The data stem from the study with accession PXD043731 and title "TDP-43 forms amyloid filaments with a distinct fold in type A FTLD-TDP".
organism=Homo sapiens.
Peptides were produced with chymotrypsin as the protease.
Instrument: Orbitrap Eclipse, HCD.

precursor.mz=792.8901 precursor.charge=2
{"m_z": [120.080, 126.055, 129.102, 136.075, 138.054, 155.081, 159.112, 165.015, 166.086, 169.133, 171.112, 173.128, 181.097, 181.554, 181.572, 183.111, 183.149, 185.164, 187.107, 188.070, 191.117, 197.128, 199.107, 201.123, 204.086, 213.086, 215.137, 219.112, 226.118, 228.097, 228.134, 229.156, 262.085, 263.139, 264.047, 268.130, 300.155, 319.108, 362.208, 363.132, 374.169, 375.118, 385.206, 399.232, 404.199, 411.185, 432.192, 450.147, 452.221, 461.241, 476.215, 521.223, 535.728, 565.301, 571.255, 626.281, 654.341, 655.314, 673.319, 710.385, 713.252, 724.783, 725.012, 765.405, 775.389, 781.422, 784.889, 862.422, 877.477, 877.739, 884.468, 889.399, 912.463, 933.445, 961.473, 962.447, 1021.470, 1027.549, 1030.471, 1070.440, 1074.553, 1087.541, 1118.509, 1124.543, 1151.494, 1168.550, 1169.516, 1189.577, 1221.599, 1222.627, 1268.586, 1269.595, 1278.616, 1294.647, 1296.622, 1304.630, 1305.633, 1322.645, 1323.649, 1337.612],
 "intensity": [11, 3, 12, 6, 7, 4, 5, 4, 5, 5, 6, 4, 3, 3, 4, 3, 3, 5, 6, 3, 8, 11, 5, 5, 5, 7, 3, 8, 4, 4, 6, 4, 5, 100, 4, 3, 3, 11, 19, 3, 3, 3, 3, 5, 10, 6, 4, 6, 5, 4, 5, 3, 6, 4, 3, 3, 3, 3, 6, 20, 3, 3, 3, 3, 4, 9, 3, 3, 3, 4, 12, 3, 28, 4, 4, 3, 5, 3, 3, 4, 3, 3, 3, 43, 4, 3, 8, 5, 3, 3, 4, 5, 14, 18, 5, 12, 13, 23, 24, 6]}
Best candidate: LREPVDAMPDPTPF
Certainty: 99%
Modified residues: none
Elemental formula: C71H109N17O22S
Error: +0.2 ppm
Explained intensity: 46%
Bonds covered: 8 of 13
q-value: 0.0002
Protein: Coiled-coil domain-containing protein 92 (CCDC92, Q53HC0)
Marked peaks: imm(F) at 120.080, y1 at 166.086, y2 at 263.139, b3 at 399.232, y4 at 461.241, y6-H2O at 655.314, y6 at 673.319, b6 at 710.385, b7 at 781.422, a8 at 884.468, b8 at 912.463, b10 at 1124.543, b11 at 1221.599, a12 at 1294.647, b12-H2O at 1304.630, b12-H2O isotope at 1305.633, b12 at 1322.645, b12 isotope at 1323.649